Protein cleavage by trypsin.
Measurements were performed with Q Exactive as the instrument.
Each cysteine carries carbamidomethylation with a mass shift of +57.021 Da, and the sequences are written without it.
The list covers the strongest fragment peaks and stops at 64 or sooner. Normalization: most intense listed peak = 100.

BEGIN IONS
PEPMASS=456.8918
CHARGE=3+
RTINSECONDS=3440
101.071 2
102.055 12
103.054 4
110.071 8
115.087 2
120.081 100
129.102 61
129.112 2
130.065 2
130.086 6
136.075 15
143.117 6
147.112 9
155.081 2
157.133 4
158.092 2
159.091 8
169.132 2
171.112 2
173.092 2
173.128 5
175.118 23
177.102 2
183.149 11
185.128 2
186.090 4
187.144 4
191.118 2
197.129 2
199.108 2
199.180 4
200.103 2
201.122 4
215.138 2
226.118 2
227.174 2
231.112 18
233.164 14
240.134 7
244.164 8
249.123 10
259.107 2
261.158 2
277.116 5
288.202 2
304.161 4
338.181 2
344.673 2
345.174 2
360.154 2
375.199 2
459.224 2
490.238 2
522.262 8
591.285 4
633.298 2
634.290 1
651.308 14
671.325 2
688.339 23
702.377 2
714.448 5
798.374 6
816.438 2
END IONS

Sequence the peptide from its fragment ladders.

The precursor ion at m/z 456.8918 carries charge 3+, so its neutral mass is 1367.654 Da.

Here is the y series, read from the C-terminus and starting from water plus a proton (19.018):
y1 175.118: +156.100 = R
y2 304.161: +129.043 = E
y3 490.238: +186.077 = W
y4 591.285: +101.047 = T
y5 688.339: +97.054 = P
y6 816.438: +128.099 = K
Last y ion to MH+: 552.22 = unidentified residues

Combined: (552.22 Da)KPTWER. These steps give only the mass of each gap.

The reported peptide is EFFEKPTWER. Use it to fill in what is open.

EFFE accounts for the 552.22 gap (calc. 552.222).
The whole peptide comes to 1367.651 Da, against 1367.654 measured.

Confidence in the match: confident
Ion assignments: 102.06 [a1], 120.08 [immonium F], 129.11 [immonium R], 158.09 [y1-NH3], 159.09 [immonium W], 171.11 [internal-PT-CO], 175.12 [y1], 199.11 [internal-PT], 249.12 [a2], 259.11 [b2-H2O], 277.12 [b2], 304.16 [y2], 344.67 [y5 2+], 490.24 [y3], 591.29 [y4], 688.34 [y5], 816.44 [y6]